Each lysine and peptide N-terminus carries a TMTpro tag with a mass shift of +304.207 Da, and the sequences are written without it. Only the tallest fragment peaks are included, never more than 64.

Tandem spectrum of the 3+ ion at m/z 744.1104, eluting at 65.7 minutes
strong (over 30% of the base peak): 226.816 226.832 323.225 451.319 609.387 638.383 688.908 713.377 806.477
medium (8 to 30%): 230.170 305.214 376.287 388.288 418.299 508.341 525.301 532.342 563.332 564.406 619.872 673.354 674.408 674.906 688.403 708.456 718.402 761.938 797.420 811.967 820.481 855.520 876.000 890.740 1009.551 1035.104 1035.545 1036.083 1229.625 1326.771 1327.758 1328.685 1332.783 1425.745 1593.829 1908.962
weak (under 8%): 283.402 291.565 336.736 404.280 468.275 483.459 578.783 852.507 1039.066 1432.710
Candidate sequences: {"MKQEIHFVTGK": "99%"}
Modified residues: only the fixed ones; Error: -1.4 ppm; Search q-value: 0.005; Taxon: Bdellovibrio bacteriovorus; Order not fixed by the main ion series: M1-E4
Fragment annotation: b6++ 13C 688.908, y3 609.387, y1 451.319, b6++ 688.403, b4++ 563.332, y4 708.456, b7++ 761.938, cleaved tag 305.214, b5++ 619.872, y5 855.520, y2 508.341

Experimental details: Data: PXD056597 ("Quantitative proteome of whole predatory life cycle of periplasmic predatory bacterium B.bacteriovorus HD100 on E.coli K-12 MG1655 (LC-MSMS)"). The sample under study is from Bdellovibrio bacteriovorus HD100. Digest: trypsin. The instrument in this experiment was Orbitrap Fusion Lumos.